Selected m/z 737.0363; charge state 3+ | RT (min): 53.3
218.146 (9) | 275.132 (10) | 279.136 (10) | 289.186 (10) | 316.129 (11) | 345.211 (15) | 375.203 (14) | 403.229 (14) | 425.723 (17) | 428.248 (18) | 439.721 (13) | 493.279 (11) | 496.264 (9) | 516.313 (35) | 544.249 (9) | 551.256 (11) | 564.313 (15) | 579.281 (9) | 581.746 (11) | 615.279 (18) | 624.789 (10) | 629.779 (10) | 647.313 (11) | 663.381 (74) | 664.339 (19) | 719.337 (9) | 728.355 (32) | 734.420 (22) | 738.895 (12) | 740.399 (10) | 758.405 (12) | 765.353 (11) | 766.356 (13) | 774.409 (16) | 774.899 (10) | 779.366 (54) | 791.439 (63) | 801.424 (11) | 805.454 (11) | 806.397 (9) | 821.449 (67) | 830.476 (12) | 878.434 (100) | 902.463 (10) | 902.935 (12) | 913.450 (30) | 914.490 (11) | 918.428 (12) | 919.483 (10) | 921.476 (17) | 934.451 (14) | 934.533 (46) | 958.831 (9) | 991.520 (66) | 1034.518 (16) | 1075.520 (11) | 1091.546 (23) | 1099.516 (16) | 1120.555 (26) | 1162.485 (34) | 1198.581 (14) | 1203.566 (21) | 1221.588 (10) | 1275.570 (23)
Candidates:
- GDGLGPHNANDGGILSAVAAAGFK | 90%
Calculated mass: 2208.0923 Da; Precursor mass error: -2.4 ppm; Share of listed intensity explained: 25%; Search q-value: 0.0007; Measured neutral mass: 2208.087 Da
Annotated peaks: 493.28 -> y5, 564.31 -> y6, 581.75 -> b13^2, 629.78 -> b14-NH3^2, 663.38 -> y7, 734.42 -> y8, 765.35 -> b17-NH3^2, 821.45 -> y9, 934.53 -> y10, 1162.49 -> b13, 1275.57 -> b14
Probably mixed in: LGEHNIDVLEGNEQFINAAK (3+, m/z 737.70): 289.19 -> y3, 403.23 -> y4, 516.31 -> y5, 551.26 -> b5, 664.34 -> b6, 779.37 -> b7, 791.44 -> y7, 878.43 -> b8, 991.52 -> b9, 1034.52 -> y9, 1091.55 -> y10, 1120.56 -> b10

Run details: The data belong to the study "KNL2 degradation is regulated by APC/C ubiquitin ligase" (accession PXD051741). Biological source: Arabidopsis thaliana. Protease for the digest: trypsin. Acquisition was done on maXis.